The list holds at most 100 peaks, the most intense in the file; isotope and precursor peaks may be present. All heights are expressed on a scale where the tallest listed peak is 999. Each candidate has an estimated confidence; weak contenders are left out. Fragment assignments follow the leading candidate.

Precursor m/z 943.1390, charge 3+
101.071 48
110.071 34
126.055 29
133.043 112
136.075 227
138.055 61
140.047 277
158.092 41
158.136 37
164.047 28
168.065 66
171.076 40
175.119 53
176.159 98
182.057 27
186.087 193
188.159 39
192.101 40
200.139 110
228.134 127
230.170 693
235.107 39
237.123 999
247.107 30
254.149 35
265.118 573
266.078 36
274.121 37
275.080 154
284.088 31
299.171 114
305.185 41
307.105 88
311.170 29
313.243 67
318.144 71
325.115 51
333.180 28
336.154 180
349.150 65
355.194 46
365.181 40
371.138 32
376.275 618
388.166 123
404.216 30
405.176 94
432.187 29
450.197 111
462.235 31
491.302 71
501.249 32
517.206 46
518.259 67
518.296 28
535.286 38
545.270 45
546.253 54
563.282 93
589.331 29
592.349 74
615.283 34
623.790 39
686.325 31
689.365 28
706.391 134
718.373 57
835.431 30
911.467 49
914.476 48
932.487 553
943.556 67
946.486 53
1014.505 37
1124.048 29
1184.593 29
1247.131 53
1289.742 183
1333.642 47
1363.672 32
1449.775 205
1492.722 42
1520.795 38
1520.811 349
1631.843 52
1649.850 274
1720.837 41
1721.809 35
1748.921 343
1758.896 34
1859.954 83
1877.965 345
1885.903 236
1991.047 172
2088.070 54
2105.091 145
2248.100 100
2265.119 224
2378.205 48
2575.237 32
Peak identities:
mz,ion
376.275,y1 +K[TMT6plex]
491.302,y2 +D
592.349,y3 +T
706.391,y4 +N
835.431,y5 +E
932.487,y6 +P
1289.742,y7 +K[TMT6plex]
1449.775,y8 +C[Carbamidomethyl]
1520.811,y9 +A
1649.850,y10 +E
1748.921,y11 +V
1877.965,y12 +E
1991.047,y13 +L
2105.091,y14 +N
2265.119,y15 +C[Carbamidomethyl]
2378.205,y16 +L
1363.672,y19^2 +YAN
265.118,b2 +TY
336.154,b3 +A
450.197,b4 +N
563.282,b5 +L
689.365,y4-NH3
914.476,y6-H2O
1631.843,y10-H2O
1859.954,y12-H2O
2088.070,y14-NH3
2248.100,y15-NH3
247.107,b2-H2O
318.144,b3-H2O
432.187,b4-H2O
545.270,b5-H2O
546.253,b5-NH3
237.123,a2
535.286,a5
158.092,int AN-CO
186.087,int AN
200.139,int NL-CO
228.134,int NL
235.107,int YA
274.121,int LC[Carbamidomethyl]
275.080,int C[Carbamidomethyl]N
299.171,int ANL
349.150,int YAN
388.166,int NLC[Carbamidomethyl]
462.235,int YANL
501.249,int LC[Carbamidomethyl]NL
517.206,int C[Carbamidomethyl]NLE
518.296,int C[Carbamidomethyl]K[TMT6plex]
589.331,int AC[Carbamidomethyl]K[TMT6plex]
718.373,int EAC[Carbamidomethyl]K[TMT6plex]
133.043,imm. C(cam)
136.075,imm. Y
230.170,intact tag
Peptide: TYANLC[Carbamidomethyl]NLEVEAC[Carbamidomethyl]K[TMT6plex]PENTDK[TMT6plex]
Posterior probability: 99%
Mods: carbamidomethylation on C6, carbamidomethylation on C13, a TMT 6/10/11-plex tag on K14 and a TMT 6/10/11-plex tag on K20; Molecular formula: C114[13C]8H197N29[15N]2O41S2; Theoretical neutral mass: 2826.3934 Da; Backbone bonds with an ion: 19 of 19; From protein: Kazal-like domain-containing protein (NEMVEDRAFT_v1g113651, A7SCV8); Neutral mass: 2826.395 Da

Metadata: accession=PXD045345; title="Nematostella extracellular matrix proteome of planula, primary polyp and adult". This one is from Nematostella vectensis. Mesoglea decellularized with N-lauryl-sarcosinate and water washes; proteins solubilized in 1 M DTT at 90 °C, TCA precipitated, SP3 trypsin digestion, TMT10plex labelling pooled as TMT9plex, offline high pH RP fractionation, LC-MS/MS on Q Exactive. Conditions of this sample: material: decellularized mesoglea (extracellular matrix). The proteins underwent trypsin digestion. The instrument was Q Exactive.